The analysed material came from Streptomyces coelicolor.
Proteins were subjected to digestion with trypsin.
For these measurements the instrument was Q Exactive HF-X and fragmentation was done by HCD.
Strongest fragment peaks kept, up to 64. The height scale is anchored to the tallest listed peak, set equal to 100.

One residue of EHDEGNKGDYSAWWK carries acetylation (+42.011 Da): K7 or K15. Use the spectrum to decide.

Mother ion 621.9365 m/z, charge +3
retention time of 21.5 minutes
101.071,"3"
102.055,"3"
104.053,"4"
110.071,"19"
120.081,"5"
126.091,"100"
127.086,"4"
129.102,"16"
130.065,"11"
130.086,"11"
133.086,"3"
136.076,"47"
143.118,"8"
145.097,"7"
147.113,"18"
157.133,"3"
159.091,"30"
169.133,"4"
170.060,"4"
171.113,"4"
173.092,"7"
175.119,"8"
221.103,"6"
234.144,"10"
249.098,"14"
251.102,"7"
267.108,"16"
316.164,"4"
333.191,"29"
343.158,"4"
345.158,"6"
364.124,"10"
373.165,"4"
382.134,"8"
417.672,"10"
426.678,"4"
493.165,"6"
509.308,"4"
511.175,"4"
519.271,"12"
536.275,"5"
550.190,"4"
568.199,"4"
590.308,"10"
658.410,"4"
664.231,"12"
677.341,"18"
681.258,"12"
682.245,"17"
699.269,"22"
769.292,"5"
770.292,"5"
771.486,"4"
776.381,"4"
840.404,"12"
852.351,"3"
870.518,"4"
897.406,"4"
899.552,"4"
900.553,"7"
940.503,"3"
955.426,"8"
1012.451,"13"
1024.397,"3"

It sits on K7: EHDEGNK(ac)GDYSAWWK. The ions y1+ at 147.113, y2+ at 333.191 and y5+ at 677.341 fit K7 and not K15.

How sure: high, 99%
Annotated peaks: 102.055 a1+; 110.071 H immonium; 126.091 K(ac)-NH3 immonium; 129.102 y1-H2O+; 130.086 y1-NH3+; 136.076 Y immonium; 143.118 K(ac) immonium; 147.113 y1+; 159.091 W immonium; 249.098 b2-H2O+; 251.102 internal YS; 267.108 b2+; 316.164 y2-NH3+; 333.191 y2+; 343.158 internal K(ac)GD; 345.158 internal SAW; 364.124 b3-H2O+; 373.165 internal WW; 382.134 b3+; 417.672 b7-H2O++; 426.678 b7++; 493.165 b4-H2O+; 511.175 b4+; 519.271 y3+; 550.190 b5-H2O+; 568.199 b5+; 590.308 y4+; 664.231 b6-H2O+; 677.341 y5+; 682.245 b6+; 840.404 y6+; 852.351 b7+; 955.426 y7+; 1012.451 y8+; 1024.397 b9+